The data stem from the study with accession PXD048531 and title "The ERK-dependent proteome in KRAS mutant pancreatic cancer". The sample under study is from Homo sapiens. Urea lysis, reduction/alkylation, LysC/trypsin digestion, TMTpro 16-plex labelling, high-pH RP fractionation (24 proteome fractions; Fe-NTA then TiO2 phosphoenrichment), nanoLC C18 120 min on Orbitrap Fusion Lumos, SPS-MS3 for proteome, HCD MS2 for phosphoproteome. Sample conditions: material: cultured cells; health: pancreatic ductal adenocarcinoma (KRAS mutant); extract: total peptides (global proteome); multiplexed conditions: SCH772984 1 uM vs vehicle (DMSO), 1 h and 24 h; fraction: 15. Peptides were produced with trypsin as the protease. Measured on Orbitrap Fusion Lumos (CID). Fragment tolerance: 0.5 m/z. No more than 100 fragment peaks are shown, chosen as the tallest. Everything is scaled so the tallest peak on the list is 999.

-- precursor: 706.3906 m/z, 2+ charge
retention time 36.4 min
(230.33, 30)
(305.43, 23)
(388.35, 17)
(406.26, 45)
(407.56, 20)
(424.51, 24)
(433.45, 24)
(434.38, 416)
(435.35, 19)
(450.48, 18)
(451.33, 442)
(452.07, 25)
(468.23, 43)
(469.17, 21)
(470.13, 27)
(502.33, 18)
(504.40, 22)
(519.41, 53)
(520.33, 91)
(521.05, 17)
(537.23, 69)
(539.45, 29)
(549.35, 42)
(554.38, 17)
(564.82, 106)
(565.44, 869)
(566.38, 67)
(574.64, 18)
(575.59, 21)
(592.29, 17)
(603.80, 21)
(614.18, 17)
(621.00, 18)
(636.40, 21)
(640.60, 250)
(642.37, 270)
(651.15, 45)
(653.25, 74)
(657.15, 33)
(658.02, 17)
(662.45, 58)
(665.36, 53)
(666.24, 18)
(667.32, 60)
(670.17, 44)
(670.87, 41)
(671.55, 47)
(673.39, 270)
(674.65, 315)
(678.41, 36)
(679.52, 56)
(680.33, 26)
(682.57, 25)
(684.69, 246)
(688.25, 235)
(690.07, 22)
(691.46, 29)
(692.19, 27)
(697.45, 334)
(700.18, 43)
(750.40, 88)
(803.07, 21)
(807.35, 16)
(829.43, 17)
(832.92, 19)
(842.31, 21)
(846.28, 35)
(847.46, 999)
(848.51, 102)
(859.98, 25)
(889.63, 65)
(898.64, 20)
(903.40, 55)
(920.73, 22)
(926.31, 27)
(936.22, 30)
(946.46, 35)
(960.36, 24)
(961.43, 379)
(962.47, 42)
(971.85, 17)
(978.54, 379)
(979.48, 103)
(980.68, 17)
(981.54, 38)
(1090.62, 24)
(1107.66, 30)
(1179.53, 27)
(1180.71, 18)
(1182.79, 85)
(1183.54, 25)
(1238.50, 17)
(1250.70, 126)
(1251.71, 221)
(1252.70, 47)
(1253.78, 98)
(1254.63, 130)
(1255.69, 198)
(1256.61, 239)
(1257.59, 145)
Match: [+304.2071]-EMPPSDK[+304.2071] 98%
Precursor mass error: -0.5 ppm
Bond coverage: 6 of 6
Organism: Homo sapiens
Measured neutral mass: 1410.767 Da
Fragment assignments: 406.26 a1; 434.38 b1; 435.35 b1 13C; 451.33 y1; 537.23 a2; 549.35 y2-NH3; 565.44 b2; 566.38 y2; 636.40 y3-NH3; 653.25 y3; 662.45 b3; 697.45 precursor-H2O++; 750.40 y4; 847.46 y5; 848.51 y5 13C; 961.43 b6; 962.47 b6 13C; 978.54 y6; 979.48 y6 13C